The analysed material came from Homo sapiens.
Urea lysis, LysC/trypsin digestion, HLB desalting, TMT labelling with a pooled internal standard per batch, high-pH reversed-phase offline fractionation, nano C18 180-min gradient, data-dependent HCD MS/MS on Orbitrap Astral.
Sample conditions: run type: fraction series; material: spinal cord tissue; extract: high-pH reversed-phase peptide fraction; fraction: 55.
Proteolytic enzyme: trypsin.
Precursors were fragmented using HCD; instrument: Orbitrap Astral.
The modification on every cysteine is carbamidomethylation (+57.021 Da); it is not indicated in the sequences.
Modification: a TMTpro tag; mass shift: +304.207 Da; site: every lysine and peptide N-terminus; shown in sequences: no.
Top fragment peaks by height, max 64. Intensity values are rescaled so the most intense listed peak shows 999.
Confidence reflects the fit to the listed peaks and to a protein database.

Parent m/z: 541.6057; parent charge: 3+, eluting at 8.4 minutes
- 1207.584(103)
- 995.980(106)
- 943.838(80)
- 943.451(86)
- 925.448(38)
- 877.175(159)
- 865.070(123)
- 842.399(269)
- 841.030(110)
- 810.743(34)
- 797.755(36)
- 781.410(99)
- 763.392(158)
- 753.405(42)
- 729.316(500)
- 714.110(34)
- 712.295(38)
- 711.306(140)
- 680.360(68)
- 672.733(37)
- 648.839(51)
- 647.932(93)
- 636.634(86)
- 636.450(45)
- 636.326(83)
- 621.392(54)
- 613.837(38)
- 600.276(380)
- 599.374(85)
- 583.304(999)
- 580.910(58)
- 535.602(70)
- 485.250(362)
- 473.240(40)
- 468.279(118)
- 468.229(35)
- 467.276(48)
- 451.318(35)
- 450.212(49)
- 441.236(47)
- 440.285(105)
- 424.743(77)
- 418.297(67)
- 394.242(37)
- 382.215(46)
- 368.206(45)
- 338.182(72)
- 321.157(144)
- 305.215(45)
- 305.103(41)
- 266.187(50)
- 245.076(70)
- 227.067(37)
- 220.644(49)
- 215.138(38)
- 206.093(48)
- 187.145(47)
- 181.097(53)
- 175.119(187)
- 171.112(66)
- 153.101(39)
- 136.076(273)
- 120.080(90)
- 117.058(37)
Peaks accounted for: y1 +R 175.12 | y2 +Y 338.18 | y3 +F 485.25 | y4 +D 600.28 | y5 +E 729.32 | y6 +I 842.40 | y7 +T 943.45 | b1 +Y 468.28 | b2 +D 583.30 | b3 +P 680.36 | b4 +T 781.41 | y2-NH3 321.16 | y3-NH3 468.23 | y5-H2O 711.31 | y5-NH3 712.30 | y7-H2O 925.45 | b4-H2O 763.39 | a1 440.29 | a4 753.41 | precursor-H2O 3+ 535.60 | internal TI-CO 187.15 | internal TI 215.14 | internal ED-H2O 227.07 | internal ED 245.08 | internal PTIE 441.24 | imm(F) 120.08 | imm(Y) 136.08 | tag ion 305.22
Interpretation: YDPTIEDFYR, probability 99%
Modified residues: only the fixed ones | Molecular formula: C69[13C]7H108N14[15N]2O23 | Measured neutral mass: 1621.795 Da